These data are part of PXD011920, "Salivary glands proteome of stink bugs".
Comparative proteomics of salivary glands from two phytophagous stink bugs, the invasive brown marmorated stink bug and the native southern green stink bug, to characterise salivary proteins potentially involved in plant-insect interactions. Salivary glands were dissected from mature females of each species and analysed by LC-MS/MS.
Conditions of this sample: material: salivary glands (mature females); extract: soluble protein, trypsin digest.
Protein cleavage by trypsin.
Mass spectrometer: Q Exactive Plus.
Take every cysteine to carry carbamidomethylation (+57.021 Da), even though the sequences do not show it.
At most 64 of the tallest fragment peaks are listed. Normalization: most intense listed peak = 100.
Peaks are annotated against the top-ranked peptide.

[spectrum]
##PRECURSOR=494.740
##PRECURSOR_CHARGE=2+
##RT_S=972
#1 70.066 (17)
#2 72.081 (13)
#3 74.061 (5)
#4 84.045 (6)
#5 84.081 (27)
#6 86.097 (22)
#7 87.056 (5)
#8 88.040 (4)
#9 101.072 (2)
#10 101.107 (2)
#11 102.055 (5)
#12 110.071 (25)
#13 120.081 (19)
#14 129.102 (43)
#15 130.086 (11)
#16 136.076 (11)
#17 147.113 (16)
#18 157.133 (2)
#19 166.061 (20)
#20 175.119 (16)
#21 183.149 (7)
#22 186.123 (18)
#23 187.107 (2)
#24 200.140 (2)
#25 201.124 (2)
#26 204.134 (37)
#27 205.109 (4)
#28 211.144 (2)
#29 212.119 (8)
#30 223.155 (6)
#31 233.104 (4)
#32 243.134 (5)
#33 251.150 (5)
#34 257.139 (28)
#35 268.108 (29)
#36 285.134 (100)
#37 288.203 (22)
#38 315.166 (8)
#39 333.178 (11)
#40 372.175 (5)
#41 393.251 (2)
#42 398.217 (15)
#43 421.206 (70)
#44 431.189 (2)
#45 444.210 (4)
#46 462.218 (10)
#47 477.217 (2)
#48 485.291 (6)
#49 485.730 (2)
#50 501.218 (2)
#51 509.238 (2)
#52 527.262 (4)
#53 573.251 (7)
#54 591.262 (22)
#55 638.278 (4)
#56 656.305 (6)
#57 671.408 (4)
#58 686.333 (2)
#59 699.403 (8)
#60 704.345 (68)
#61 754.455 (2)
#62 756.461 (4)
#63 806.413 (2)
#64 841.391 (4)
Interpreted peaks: 84.045 is immonium E-H2O, 84.081 is immonium K-NH3, 86.097 is immonium L/I, 101.107 is immonium K, 102.055 is immonium E, 110.071 is immonium H, 120.081 is immonium F, 129.102 is y1-H2O, 130.086 is y1-NH3, 147.113 is y1, 186.123 is y2-H2O, 187.107 is y2-NH3, 204.134 is y2, 223.155 is internal HI-CO, 243.134 is internal IE, 251.150 is internal HI, 257.139 is a2, 285.134 is b2, 315.166 is y3-H2O, 333.178 is y3, 372.175 is internal IEE, 398.217 is b3, 421.206 is y7++, 444.210 is y4-H2O, 462.218 is y4, 485.730 is parent-H2O++, 501.218 is internal IEEE, 509.238 is internal HIEE, 527.262 is b4, 573.251 is y5-H2O, 591.262 is y5, 656.305 is b5, 686.333 is y6-H2O, 704.345 is y6
Ranked matches:
- FHIEEEGK	confident
Mods: none
Matched intensity: 74%
Cleavages seen: 7 of 7
Neutral mass: 987.465 Da
Order not fixed by the main ion series: none